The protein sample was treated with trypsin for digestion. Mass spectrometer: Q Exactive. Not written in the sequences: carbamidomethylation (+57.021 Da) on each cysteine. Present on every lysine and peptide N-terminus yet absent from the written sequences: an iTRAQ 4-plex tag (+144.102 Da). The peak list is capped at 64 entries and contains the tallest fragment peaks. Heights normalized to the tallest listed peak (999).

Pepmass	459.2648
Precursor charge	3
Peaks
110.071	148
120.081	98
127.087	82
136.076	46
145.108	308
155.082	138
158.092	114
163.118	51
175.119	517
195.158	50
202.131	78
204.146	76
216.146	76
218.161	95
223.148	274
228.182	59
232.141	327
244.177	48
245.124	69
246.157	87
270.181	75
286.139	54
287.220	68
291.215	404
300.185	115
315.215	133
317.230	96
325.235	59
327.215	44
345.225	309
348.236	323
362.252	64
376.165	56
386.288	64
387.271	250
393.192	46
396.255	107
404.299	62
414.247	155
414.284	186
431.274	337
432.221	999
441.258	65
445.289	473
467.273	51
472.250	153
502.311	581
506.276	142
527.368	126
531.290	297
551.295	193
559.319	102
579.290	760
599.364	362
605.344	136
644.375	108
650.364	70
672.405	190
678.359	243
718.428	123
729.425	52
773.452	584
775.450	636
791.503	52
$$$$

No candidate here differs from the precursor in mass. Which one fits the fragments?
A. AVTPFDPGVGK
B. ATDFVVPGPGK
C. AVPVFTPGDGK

The answer is ATDFVVPGPGK, option B.

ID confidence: 0.99
Fragment annotation:
432.221	b3
579.290	b4
502.311	y4
445.289	y3
291.215	y1
599.364	y5
348.236	y2
145.108	intact tag
223.148	y3++
678.359	b5
551.295	a4
300.185	y5++
120.081	imm F
216.146	b1
650.364	a5